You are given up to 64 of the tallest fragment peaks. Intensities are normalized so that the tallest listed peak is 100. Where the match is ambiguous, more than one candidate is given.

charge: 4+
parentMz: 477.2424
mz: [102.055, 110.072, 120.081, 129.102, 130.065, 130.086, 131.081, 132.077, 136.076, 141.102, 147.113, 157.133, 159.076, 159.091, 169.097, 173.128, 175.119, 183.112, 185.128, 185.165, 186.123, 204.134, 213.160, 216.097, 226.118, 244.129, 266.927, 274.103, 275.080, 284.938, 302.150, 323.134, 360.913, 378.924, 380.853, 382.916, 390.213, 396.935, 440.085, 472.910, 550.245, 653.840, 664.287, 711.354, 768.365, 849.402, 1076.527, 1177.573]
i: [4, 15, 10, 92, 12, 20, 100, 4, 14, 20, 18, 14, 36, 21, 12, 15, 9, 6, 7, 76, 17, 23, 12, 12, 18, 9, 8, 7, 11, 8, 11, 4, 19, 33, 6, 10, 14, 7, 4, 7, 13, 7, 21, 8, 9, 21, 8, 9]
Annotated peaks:
147.113: y1
204.134: y2
390.213: y3
550.245: y4
664.287: y5
849.402: y6
1076.527: y8
1177.573: y9
768.365: y12^2
213.160: b2
129.102: y1-H2O
130.086: y1-NH3
186.123: y2-H2O
185.165: a2
274.103: int SAD
159.091: imm(W)
Match: VLSADDKTNIK[+57.0215]NC[+57.0215]WGK (confidence 90%)
PTMs: carbamidomethylation on K11 and carbamidomethylation on C13
Formula: C81H132N24O27S
Theoretical neutral mass: 1904.9414 Da
Cleavages seen: 10 of 15
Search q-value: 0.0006
Precursor neutral mass: 1904.940 Da
Residues whose order the peaks leave open: V1-L2, S3-A4, D5-K7, N9-I10

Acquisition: Sample species: Rattus norvegicus. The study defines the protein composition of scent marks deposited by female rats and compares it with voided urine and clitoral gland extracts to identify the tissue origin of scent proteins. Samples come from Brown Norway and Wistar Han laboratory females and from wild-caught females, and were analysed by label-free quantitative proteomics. Recorded for this sample: method: nanoLC-MS/MS, data-dependent acquisition, label-free. Proteolysis: trypsin.